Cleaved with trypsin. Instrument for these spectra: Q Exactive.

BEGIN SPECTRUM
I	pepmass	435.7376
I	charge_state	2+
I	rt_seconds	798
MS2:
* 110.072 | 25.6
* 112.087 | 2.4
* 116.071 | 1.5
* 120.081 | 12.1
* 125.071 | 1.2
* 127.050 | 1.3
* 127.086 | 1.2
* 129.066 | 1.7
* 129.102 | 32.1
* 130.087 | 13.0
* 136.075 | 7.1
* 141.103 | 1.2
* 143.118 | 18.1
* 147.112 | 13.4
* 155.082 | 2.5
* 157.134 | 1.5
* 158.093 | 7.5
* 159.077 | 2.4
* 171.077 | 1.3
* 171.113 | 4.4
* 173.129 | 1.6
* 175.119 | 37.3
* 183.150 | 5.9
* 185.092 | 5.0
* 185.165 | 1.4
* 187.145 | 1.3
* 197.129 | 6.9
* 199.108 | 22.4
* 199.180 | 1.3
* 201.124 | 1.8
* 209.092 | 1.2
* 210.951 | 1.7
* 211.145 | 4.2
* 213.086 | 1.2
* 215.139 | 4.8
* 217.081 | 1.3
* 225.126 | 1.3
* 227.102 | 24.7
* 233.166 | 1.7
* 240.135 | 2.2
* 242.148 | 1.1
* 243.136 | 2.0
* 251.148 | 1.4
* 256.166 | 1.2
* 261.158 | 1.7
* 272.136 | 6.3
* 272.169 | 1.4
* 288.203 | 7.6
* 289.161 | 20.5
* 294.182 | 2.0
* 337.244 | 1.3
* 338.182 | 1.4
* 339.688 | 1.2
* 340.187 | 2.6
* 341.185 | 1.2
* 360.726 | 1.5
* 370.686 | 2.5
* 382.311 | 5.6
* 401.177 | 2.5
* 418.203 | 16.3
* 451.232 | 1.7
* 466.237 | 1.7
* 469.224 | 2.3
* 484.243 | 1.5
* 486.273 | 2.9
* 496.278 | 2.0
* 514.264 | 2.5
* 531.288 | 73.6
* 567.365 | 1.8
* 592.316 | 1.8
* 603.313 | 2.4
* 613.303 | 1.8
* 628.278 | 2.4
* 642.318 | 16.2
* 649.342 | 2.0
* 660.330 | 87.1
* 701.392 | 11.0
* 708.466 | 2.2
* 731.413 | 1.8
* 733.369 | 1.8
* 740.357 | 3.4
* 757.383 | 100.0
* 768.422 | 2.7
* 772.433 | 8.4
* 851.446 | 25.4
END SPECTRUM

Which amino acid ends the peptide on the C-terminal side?
Arginine (R)

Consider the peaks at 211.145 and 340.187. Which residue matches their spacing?
Observed 129.042, residue mass 129.043, matched to glutamate (E).

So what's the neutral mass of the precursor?
869.461 Da [(m/z − 1.00728) × 2].

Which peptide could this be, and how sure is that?
IPEIENR (0.99)

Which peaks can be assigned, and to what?
| m/z | ion |
|---|---|
| 112.087 | Imm-R-NH3 |
| 158.093 | y1-NH3 |
| 175.119 | y1 |
| 183.150 | a2 |
| 199.108 | internal PE-CO |
| 209.092 | internal PE-H2O |
| 211.145 | b2 |
| 215.139 | internal EI-CO |
| 227.102 | internal PE |
| 243.136 | internal EI |
| 272.136 | y2-NH3 |
| 289.161 | y2 |
| 340.187 | b3 |
| 370.686 | y6-NH3++ |
| 401.177 | y3-NH3 |
| 418.203 | y3 |
| 514.264 | y4-NH3 |
| 531.288 | y4 |
| 642.318 | y5-H2O |
| 660.330 | y5 |
| 740.357 | y6-NH3 |
| 757.383 | y6 |

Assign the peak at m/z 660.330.
m/z 660.330 represents y5, namely the last 5 residues (EIENR), charge 1+.